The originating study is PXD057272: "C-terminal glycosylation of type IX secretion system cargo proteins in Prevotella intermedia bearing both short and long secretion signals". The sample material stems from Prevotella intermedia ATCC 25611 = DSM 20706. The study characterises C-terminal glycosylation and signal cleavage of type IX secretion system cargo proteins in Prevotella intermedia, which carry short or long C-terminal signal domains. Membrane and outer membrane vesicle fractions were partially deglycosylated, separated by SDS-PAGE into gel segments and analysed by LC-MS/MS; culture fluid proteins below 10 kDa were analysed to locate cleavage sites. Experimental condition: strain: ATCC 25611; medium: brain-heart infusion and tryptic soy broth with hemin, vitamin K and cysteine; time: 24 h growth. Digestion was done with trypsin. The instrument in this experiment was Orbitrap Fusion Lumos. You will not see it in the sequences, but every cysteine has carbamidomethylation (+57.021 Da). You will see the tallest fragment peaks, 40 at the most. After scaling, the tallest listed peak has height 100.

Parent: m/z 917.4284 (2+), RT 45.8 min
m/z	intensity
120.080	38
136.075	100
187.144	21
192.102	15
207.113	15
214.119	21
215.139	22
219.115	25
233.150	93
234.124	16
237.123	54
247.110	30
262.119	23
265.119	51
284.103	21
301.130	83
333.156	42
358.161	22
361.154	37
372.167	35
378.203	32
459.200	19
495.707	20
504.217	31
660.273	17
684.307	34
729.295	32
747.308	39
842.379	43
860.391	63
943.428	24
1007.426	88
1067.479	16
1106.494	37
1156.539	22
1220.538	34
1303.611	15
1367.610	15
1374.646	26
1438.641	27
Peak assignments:
233.15 y2
301.13 b2
372.17 b3
459.20 b4
660.27 b6
747.31 b7
860.39 b8
1007.43 b9
504.22 b9²⁺
1106.49 b10
1220.54 b11
1367.61 b12
684.31 b12²⁺
1438.64 b13
215.14 y2-H2O
378.20 y3-H2O
729.30 b7-H2O
842.38 b8-H2O
943.43 b9-CH4SO
495.71 b9-NH3²⁺
1156.54 b11-CH4SO
1303.61 b12-CH4SO
1374.65 b13-CH4SO
214.12 internal VN
219.12 internal FA
234.12 internal NF-CO
237.12 internal YT-CO
247.11 internal M[+15.9949]V
262.12 internal NF
265.12 internal YT
333.16 internal NFA
361.15 internal M[+15.9949]VN
120.08 F immonium
136.08 Y immonium
Leading candidate: YHASSNSIM[+15.9949]VNFAYTL (0.99)
Calculated monoisotopic mass: 1832.8403 Da | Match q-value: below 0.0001 | Residues whose order the peaks leave open: Y1-H2, S5-N6, T15-L16